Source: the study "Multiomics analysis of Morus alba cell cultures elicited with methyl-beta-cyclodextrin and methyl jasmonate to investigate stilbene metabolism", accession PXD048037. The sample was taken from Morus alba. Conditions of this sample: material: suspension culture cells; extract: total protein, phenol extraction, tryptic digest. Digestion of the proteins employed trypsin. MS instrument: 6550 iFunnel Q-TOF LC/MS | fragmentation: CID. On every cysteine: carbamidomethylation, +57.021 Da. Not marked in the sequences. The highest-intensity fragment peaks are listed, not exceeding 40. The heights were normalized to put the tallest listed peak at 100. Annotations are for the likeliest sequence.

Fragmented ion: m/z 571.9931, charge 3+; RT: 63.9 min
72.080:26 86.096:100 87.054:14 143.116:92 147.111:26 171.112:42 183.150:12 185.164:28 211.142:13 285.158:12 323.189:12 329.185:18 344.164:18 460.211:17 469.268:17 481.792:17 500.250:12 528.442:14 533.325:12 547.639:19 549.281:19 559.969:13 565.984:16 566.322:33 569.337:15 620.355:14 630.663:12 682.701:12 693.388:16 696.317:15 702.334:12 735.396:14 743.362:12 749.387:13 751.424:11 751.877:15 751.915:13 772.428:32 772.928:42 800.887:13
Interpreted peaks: none
Interpretation: not identified